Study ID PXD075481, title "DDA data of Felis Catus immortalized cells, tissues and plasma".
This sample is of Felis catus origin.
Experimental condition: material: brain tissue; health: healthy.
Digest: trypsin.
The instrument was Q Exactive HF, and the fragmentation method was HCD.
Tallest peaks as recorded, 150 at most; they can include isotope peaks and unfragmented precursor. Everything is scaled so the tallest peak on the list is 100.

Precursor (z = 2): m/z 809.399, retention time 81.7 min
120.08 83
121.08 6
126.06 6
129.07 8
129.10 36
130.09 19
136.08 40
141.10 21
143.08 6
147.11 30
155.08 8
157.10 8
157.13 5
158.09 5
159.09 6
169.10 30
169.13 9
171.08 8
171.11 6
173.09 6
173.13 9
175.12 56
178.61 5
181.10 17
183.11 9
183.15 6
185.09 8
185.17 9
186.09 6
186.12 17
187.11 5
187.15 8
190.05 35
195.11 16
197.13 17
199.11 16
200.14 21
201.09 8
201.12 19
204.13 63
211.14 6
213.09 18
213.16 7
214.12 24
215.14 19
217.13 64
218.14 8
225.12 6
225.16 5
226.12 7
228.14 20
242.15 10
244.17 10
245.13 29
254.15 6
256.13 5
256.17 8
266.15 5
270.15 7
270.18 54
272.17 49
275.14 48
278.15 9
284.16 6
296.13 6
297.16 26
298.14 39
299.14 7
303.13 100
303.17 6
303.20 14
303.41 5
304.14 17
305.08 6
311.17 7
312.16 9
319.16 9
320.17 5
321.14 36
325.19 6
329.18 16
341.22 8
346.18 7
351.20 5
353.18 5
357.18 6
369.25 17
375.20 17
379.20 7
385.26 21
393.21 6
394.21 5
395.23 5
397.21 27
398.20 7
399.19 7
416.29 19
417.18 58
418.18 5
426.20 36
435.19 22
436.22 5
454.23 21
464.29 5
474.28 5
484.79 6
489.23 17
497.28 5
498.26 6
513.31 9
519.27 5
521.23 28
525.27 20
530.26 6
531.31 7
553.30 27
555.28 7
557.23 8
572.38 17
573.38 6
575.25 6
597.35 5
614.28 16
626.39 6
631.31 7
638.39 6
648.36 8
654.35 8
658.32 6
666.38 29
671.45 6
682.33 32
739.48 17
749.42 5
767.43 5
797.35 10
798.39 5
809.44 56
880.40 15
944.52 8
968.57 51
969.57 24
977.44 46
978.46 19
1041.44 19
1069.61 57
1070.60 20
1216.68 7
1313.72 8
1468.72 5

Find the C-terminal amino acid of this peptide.
Arginine, symbol R.

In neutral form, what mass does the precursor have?
By the relation M = (m/z − 1.00728) × 2, M is 1616.783 Da.

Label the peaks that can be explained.
ion	m/z
y1 +R	175.12
y2 +P	272.17
y3 +L	385.26
y4 +Q	513.31
y5 +L	626.39
y6 +L	739.48
y8 +ND	968.57
y9 +T	1069.61
y10 +F	1216.68
y11 +P	1313.72
b1 +[+42.0106]-M[+15.9949]	190.05
b2 +D	305.08
y1-NH3	158.09
y11-H2O++	648.36
immonium F	120.08
immonium F iso1	121.08
y8 iso1	969.57

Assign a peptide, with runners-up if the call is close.
* [+42.0106]-M[+15.9949]DPFTNDLLQLPR (confidence 99%)

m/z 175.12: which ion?
It is y1 at m/z 175.12: the last residue (R), charge 1+.